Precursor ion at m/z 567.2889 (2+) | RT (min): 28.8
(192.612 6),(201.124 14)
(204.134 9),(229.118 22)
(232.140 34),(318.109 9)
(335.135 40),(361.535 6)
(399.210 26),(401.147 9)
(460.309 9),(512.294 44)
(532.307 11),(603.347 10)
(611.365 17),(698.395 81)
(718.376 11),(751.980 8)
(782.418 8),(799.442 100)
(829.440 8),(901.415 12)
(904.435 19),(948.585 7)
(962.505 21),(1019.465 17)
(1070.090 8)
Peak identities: 399.210 (y(3) +SHR), 512.294 (y(4) +I), 611.365 (y(5) +V), 698.395 (y(6) +S), 799.442 (y(7) +T), 962.505 (y(8) +Y), 335.135 (b(3) +NGY), 782.418 (y(7)-NH3), 318.109 (b(3)-NH3), 201.124 (internal-IS)
Match: NGYTSVISHR - 99%
PTMs: none; Formula: C48H76N16O16; Mass error: +0.6 ppm; Intensity explained: 64%; Bond coverage: 6 of 9; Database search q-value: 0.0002; Source protein: Enolase 2 (eno2, Q8KG25); Location: 369-378; Residues whose order the peaks leave open: N1-G2, S8-R10

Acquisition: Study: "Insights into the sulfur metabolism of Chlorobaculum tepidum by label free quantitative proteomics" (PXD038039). Organism: Chlorobaculum tepidum TLS. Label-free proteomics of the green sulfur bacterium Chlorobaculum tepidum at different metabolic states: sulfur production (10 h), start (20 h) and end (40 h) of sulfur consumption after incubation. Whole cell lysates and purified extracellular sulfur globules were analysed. Sample details: material: extracellular sulfur globules; time: 20 hours post incubation. Proteins were subjected to digestion with trypsin. The fragments were produced by HCD.